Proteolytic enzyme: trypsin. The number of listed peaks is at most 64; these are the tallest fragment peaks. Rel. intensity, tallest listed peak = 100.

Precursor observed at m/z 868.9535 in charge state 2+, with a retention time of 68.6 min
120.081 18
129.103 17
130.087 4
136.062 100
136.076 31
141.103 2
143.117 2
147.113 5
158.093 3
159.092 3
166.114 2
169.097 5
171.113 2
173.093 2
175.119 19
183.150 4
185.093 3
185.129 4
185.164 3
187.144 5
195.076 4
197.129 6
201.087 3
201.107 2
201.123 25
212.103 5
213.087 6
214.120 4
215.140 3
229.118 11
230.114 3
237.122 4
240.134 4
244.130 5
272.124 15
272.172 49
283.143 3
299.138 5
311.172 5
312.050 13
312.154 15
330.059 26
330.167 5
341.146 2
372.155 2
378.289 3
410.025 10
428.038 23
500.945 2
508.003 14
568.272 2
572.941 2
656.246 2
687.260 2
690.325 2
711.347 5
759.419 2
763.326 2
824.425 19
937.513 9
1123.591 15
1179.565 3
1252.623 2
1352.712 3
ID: DGVLTQWLLTNYSAR
Probability: 99%
Runners-up: -
Elemental formula: C78H121N21O24 | Calculated mass: 1735.8893 Da | Share of listed intensity explained: 22% | Bonds covered: 7 of 14 | Neutral mass: 1735.892 Da
Matched peaks: 136.076 = immonium Y, 158.093 = y1-NH3, 159.092 = immonium W, 175.119 = y1, 244.130 = a3, 272.124 = b3, 711.347 = y6, 824.425 = y7, 937.513 = y8, 1123.591 = y9, 1352.712 = y11